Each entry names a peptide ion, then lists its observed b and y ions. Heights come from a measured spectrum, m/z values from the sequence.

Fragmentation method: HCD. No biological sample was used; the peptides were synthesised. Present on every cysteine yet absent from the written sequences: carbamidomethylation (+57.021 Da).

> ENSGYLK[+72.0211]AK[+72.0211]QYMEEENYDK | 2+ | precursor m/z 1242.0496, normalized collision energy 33
147.113 -> I=28 <y1>
244.093 -> I=30 <b2>
262.140 -> I=32 <y2>
425.203 -> I=40 <y3>
539.246 -> I=59 <y4>
551.210 -> I=25 <b5>
668.289 -> I=69 <y5>
797.331 -> I=68 <y6>
926.374 -> I=58 <y7>
1057.414 -> I=71 <y8>
1220.478 -> I=90 <y9>
1348.536 -> I=50 <y10>
1548.652 -> I=69 <y11>
1619.689 -> I=100 <y12>
1819.805 -> I=28 <y13>

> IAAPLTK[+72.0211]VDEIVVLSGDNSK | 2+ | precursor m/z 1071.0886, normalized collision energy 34
147.113 -> I=39 <y1>
185.128 -> I=46 <b2>
234.145 -> I=16 <y2>
256.166 -> I=22 <b3>
348.188 -> I=22 <y3>
353.218 -> I=18 <b4>
463.215 -> I=14 <y4>
466.302 -> I=13 <b5>
520.236 -> I=39 <y5>
607.268 -> I=100 <y6>
720.352 -> I=89 <y7>
819.421 -> I=71 <y8>
838.441 -> I=12 <y15++>
918.489 -> I=47 <y9>
943.509 -> I=12 <y17++>
1031.573 -> I=13 <y10>
1160.616 -> I=23 <y11>
1275.643 -> I=67 <y12>
1374.711 -> I=47 <y13>
1574.827 -> I=14 <y14>
1675.875 -> I=18 <y15>

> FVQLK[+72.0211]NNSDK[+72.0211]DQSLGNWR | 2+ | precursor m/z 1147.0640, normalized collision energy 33
175.119 -> I=24 <y1>
247.144 -> I=32 <b2>
361.198 -> I=18 <y2>
375.203 -> I=98 <b3>
475.241 -> I=12 <y3>
488.287 -> I=11 <b4>
532.263 -> I=83 <y4>
645.347 -> I=31 <y5>
688.403 -> I=12 <b5>
732.379 -> I=45 <y6>
860.437 -> I=58 <y7>
975.464 -> I=31 <y8>
1175.580 -> I=49 <y9>
1290.607 -> I=34 <y10>
1377.639 -> I=52 <y11>
1491.682 -> I=37 <y12>
1605.725 -> I=100 <y13>
1805.841 -> I=38 <y14>
1918.925 -> I=16 <y15>

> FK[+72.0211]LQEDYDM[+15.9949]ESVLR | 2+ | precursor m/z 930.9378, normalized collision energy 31
175.119 -> I=35 <y1>
288.203 -> I=9 <y2>
348.192 -> I=100 <b2>
387.271 -> I=6 <y3>
433.208 -> I=3 <y7++>
461.276 -> I=28 <b3>
474.303 -> I=23 <y4>
589.334 -> I=1 <b4>
603.346 -> I=3 <y5>
694.290 -> I=1 <b10++>
718.377 -> I=1 <b5>
750.381 -> I=6 <y6>
833.404 -> I=2 <b6>
843.882 -> I=1 <b13++>
865.408 -> I=6 <y7>
996.467 -> I=4 <b7>
1028.472 -> I=9 <y8>
1111.494 -> I=1 <b8>
1143.499 -> I=18 <y9>
1272.541 -> I=9 <y10>
1400.600 -> I=17 <y11>
1513.684 -> I=22 <y12>

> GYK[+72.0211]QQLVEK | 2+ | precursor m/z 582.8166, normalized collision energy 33
147.113 -> I=39 <y1>
221.092 -> I=25 <b2>
276.155 -> I=48 <y2>
339.166 -> I=1 <b5++>
375.224 -> I=41 <y3>
421.208 -> I=55 <b3>
472.774 -> I=36 <y7++>
488.308 -> I=36 <y4>
549.267 -> I=5 <b4>
554.306 -> I=8 <y8++>
616.366 -> I=42 <y5>
677.325 -> I=4 <b5>
744.425 -> I=87 <y6>
790.409 -> I=4 <b6>
889.478 -> I=2 <b7>
944.541 -> I=100 <y7>
1018.520 -> I=1 <b8>

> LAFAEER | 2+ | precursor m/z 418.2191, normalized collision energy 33
175.119 -> I=85 <y1>
185.128 -> I=24 <b2>
304.162 -> I=53 <y2>
433.204 -> I=29 <y3>
504.241 -> I=54 <y4>
651.310 -> I=100 <y5>
722.347 -> I=55 <y6>

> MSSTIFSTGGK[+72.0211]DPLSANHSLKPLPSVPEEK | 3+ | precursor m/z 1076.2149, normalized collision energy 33
147.113 -> I=14 <y1>
219.080 -> I=22 <b2>
276.155 -> I=23 <y2>
407.159 -> I=16 <b4>
502.251 -> I=100 <y4>
601.319 -> I=19 <y5>
785.404 -> I=42 <y7>
972.033 -> I=40 <y18++>
995.962 -> I=23 <b19++>
1186.626 -> I=17 <y22++>
1280.666 -> I=24 <y24++>
1354.201 -> I=19 <y25++>

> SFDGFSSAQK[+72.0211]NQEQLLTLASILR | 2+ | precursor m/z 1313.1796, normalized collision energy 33
175.119 -> I=44 <y1>
235.108 -> I=20 <b2>
288.203 -> I=29 <y2>
350.135 -> I=12 <b3>
401.287 -> I=16 <y3>
407.156 -> I=26 <b4>
488.319 -> I=53 <y4>
554.225 -> I=6 <b5>
559.356 -> I=75 <y5>
641.257 -> I=6 <b6>
672.440 -> I=56 <y6>
773.488 -> I=100 <y7>
799.326 -> I=5 <b8>
886.572 -> I=66 <y8>
927.384 -> I=6 <b9>
999.656 -> I=50 <y9>
1127.500 -> I=5 <b10>
1127.715 -> I=56 <y10>
1256.757 -> I=54 <y11>
1384.816 -> I=39 <y12>
1498.859 -> I=98 <y13>
1698.975 -> I=57 <y14>
1827.033 -> I=27 <y15>
1898.071 -> I=15 <y16>
1985.103 -> I=15 <y17>

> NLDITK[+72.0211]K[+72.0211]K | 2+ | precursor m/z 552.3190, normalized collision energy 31
147.113 -> I=31 <y1>
228.134 -> I=59 <b2>
324.700 -> I=1 <y4++>
343.161 -> I=29 <b3>
347.229 -> I=39 <y2>
379.208 -> I=3 <b6++>
438.755 -> I=1 <y6++>
456.245 -> I=2 <b4>
495.298 -> I=2 <y7++>
547.345 -> I=24 <y3>
557.293 -> I=1 <b5>
648.393 -> I=46 <y4>
761.477 -> I=30 <y5>
876.504 -> I=100 <y6>
957.525 -> I=4 <b7>
989.588 -> I=3 <y7>

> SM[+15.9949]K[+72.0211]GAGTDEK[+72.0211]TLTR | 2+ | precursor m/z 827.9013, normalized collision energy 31
175.119 -> I=20 <y1>
235.075 -> I=37 <b2>
276.167 -> I=21 <y2>
389.251 -> I=13 <y3>
435.191 -> I=37 <b3>
467.746 -> I=1 <y7++>
490.298 -> I=25 <y4>
492.212 -> I=13 <b4>
518.269 -> I=1 <y8++>
563.249 -> I=7 <b5>
582.299 -> I=1 <y10++>
583.256 -> I=1 <b10++>
620.271 -> I=3 <b6>
633.780 -> I=1 <b11++>
690.414 -> I=14 <y5>
710.868 -> I=21 <y12++>
721.319 -> I=1 <b7>
784.385 -> I=5 <y13++>
819.457 -> I=17 <y6>
836.345 -> I=1 <b8>
934.484 -> I=24 <y7>
965.388 -> I=1 <b9>
1035.532 -> I=19 <y8>
1092.553 -> I=71 <y9>
1163.590 -> I=39 <y10>
1220.612 -> I=100 <y11>
1420.728 -> I=50 <y12>

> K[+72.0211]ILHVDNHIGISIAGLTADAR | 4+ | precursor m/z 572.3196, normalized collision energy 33
175.119 -> I=24 <y1>
246.156 -> I=95 <y2>
267.138 -> I=9 <y5++>
314.207 -> I=9 <b2>
361.183 -> I=28 <y3>
427.292 -> I=6 <b3>
432.220 -> I=41 <y4>
467.261 -> I=4 <b12+++>
515.277 -> I=40 <b8++>
533.268 -> I=100 <y5>
564.350 -> I=9 <b4>
600.330 -> I=50 <b10++>
646.352 -> I=7 <y6>
656.872 -> I=32 <b11++>
663.419 -> I=4 <b5>
700.388 -> I=53 <b12++>
703.373 -> I=39 <y7>
756.930 -> I=8 <b13++>
774.410 -> I=14 <y8>
778.446 -> I=9 <b6>
792.449 -> I=14 <b14++>
820.960 -> I=26 <b15++>
877.502 -> I=3 <b16++>
892.489 -> I=16 <b7>
1029.548 -> I=16 <b8>
1142.632 -> I=5 <b9>
1199.653 -> I=3 <b10>
1312.737 -> I=2 <b11>

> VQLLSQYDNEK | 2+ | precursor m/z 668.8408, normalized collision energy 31
147.113 -> I=4 <y1>
228.134 -> I=100 <b2>
276.155 -> I=3 <y2>
341.218 -> I=37 <b3>
390.198 -> I=13 <y3>
398.677 -> I=1 <y6++>
442.193 -> I=1 <y7++>
454.302 -> I=2 <b4>
505.225 -> I=11 <y4>
541.334 -> I=1 <b5>
555.277 -> I=1 <y9++>
619.307 -> I=1 <y10++>
668.289 -> I=27 <y5>
796.347 -> I=7 <y6>
883.379 -> I=46 <y7>
996.463 -> I=30 <y8>
1061.526 -> I=1 <b9>
1109.547 -> I=46 <y9>
1190.569 -> I=1 <b10>
1237.606 -> I=2 <y10>

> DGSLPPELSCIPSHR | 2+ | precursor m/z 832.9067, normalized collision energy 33
173.056 -> I=8 <b2>
175.119 -> I=100 <y1>
260.088 -> I=26 <b3>
312.178 -> I=11 <y2>
496.263 -> I=22 <y4>
598.298 -> I=13 <y10++>
646.824 -> I=98 <y11++>
746.882 -> I=10 <y13++>
769.377 -> I=10 <y6>
856.409 -> I=9 <y7>
969.493 -> I=18 <y8>
1098.536 -> I=12 <y9>
1195.589 -> I=29 <y10>
1292.642 -> I=49 <y11>

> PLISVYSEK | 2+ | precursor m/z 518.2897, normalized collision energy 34
147.113 -> I=13 <y1>
211.144 -> I=86 <b2>
276.155 -> I=11 <y2>
324.228 -> I=7 <b3>
363.187 -> I=40 <y3>
411.260 -> I=4 <b4>
510.329 -> I=1 <b5>
526.251 -> I=43 <y4>
625.319 -> I=17 <y5>
712.351 -> I=72 <y6>
825.435 -> I=100 <y7>
938.519 -> I=44 <y8>